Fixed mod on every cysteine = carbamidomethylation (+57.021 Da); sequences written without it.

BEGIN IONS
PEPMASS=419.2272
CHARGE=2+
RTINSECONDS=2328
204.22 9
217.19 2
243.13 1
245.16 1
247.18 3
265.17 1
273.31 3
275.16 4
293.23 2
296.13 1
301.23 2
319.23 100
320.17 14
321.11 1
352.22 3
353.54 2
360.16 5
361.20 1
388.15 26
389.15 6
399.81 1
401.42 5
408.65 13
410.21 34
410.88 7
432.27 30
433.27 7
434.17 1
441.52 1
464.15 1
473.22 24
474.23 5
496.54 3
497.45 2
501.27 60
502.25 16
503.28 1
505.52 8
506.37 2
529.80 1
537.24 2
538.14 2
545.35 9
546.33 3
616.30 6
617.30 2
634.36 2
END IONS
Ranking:
1. EYLIDGK [near certain]
Explained intensity: 73%; Measured neutral mass: 836.440 Da
Ions assigned: y2 (204.22), y5²⁺ (273.31), b2-H2O (275.16), y3-H2O (301.23), y3 (319.23), b3-H2O (388.15), b3-H2O iso1 (389.15), parent-H2O²⁺ (410.21), y4 (432.27), y4 iso1 (433.27), b4-H2O (501.27), b4-H2O iso1 (502.25), y5 (545.35), y5 iso1 (546.33), b5-H2O (616.30), b5-H2O iso1 (617.30)

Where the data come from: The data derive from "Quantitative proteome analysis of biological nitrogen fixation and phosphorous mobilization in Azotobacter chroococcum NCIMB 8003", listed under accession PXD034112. Sample conditions: organism: Azotobacter chroococcum; strain: NCIMB 8003; material: cells. Digest: trypsin. Setup: Orbitrap Fusion, CID. Fragments were measured at unit resolution, so match them within 0.5 m/z.